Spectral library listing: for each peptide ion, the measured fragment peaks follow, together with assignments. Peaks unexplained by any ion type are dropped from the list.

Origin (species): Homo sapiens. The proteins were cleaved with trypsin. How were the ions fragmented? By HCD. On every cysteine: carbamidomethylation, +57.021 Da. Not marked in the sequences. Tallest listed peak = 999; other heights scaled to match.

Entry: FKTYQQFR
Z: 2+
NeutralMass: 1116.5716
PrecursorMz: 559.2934
mz: [120.081, 136.076, 158.092, 175.119, 259.144, 276.170, 322.187, 377.218, 433.220, 450.244, 485.758, 578.304, 741.366, 824.402, 825.395, 842.414, 970.510]
rel: [290, 206, 35, 124, 45, 169, 40, 42, 29, 52, 99, 103, 347, 120, 46, 999, 43]
assignment: ["immonium F", "immonium Y", "y1-17", "y1", "b2-17", "b2", "y2", "b3", "y3-17", "y3", "y7^2", "y4", "y5", "y6-18", "y6-17", "y6", "y7"]
Confidence: 99%

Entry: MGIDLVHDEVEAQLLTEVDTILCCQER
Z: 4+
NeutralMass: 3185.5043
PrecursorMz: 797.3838
mz: [104.053, 175.118, 200.102, 231.097, 592.246, 619.790, 655.312, 719.338, 752.282, 775.877, 865.364, 873.931, 978.459, 1010.447, 1079.487, 1109.521, 1194.510, 1238.567]
rel: [251, 246, 138, 207, 407, 256, 210, 579, 876, 240, 999, 121, 195, 132, 212, 177, 280, 166]
assignment: ["immonium M", "y1", "AQ internal", "TE internal", "y4", "b11^2", "b12^2", "b13^2", "y5", "b14^2", "y6", "b16-18^2", "y7", "b9", "y8", "b10", "y9", "b11"]
Confidence: 99%